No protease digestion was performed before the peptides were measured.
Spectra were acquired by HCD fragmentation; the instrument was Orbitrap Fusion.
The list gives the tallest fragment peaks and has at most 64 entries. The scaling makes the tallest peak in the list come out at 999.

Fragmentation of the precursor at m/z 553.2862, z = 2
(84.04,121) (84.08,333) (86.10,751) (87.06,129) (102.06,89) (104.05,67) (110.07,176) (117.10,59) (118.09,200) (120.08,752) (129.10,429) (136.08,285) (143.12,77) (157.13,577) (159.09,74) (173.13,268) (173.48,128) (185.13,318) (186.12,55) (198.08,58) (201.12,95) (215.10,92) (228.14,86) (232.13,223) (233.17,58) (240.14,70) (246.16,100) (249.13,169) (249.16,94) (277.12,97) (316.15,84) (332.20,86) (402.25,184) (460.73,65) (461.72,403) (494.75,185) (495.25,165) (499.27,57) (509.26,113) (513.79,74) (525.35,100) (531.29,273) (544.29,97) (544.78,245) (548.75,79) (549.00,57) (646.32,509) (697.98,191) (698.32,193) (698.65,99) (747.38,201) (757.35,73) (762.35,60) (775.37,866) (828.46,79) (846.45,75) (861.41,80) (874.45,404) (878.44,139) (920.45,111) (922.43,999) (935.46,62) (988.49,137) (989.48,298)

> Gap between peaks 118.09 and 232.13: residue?
The separation is 114.04, consistent with asparagine (N) at residue mass 114.04.

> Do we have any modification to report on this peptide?
Nope.

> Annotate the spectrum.
y(1) +V = 118.09, y(2) +N = 232.13, y(7) = 878.44, b(2) +VQ = 228.14, b(4) +DR = 499.27, b(6) +FE = 775.37, b(7) +V = 874.45, b(8) +N = 988.49, b(8)++ = 494.75, y(2)-NH3 = 215.10, y(7)-NH3 = 861.41, y(8)-NH3 = 989.48, y(8)-NH3++ = 495.25, a(6) = 747.38, a(7) = 846.45, prec-H2O++ = 544.29, prec-NH3++ = 544.78, immonium E-H2O = 84.04, immonium N = 87.06, immonium E = 102.06, immonium F = 120.08

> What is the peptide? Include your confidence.
VQDRFEVNV 0.99

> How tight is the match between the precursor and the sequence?
Using the theoretical m/z of 553.2855, one obtains an error of +1.3 ppm.

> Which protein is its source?
ATP-dependent RNA helicase DDX39A (DDX39A, O00148), residues 402 to 410.

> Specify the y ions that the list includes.
y1, y2 and y7.

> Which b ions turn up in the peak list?
b2, b4, b6, b7 and b8.